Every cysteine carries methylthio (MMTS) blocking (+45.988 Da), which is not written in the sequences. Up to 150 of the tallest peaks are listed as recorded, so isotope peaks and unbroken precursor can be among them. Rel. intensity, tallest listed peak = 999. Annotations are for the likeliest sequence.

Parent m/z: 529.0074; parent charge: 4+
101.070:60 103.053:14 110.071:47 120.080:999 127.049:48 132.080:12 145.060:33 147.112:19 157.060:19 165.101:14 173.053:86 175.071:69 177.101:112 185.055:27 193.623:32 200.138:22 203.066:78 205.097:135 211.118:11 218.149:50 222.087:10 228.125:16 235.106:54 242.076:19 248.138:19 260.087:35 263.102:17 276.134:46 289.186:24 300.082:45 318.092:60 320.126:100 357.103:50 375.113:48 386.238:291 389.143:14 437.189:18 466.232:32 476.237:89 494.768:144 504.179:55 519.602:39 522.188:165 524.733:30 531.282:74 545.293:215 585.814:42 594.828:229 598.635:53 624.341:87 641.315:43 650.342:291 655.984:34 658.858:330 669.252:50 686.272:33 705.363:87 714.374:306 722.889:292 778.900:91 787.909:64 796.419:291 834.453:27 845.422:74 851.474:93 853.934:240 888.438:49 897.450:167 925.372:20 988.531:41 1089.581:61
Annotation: 101.07 immonium Q, 110.07 immonium H, 120.08 immonium F, 147.11 y1+, 175.07 int DS-CO, 177.10 a2+, 185.06 int DS-H2O, 193.62 y4++, 200.14 y2-H2O+, 203.07 int DS, 205.10 b2+, 218.15 y2+, 235.11 int DF-CO, 242.08 int GDS-H2O, 248.14 int FQ-CO, 260.09 int GDS, 263.10 int DF, 276.13 int FQ, 289.19 y3+, 300.08 int DSD-H2O, 318.09 int DSD, 320.13 b3+, 375.11 int GDSD, 386.24 y4+, 389.14 b4-H2O+, 494.77 y9++, 504.18 b5-H2O+, 522.19 b5+, 531.28 y14+++, 545.29 y10++, 585.81 y11-H2O++, 594.83 y11++, 598.64 y16+++, 624.34 y6+, 650.34 y12-NH3++, 655.98 y18+++, 658.86 y12++, 669.25 b6+, 714.37 y13-NH3++, 722.89 y13++, 787.91 y14-NH3++, 796.42 y14++, 834.45 y8-NH3+, 845.42 y15-NH3++, 851.47 y8+, 853.93 y15++, 888.44 y16-H2O++, 897.45 y16++, 925.37 b8+, 988.53 y9+, 1089.58 y10+
Proposed sequence: FGDSDFQQVTHQVTHPAAK
Chance of being right: 99%
PTMs: none; Formula: C93H137N27O30; Monoisotopic mass: 2112.0025 Da; Error: -0.9 ppm; Intensity explained: 88%; Bonds covered: 16 of 18; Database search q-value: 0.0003; Source protein: Uncharacterized protein (POCTA_138.1.T0090058, A0A8S1SCR8); Observed mass: 2112.000 Da; Stretches of unproven order: Q12-V13, T14-H15

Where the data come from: The sample was digested using trypsin. Instrument of acquisition: LTQ Orbitrap Elite.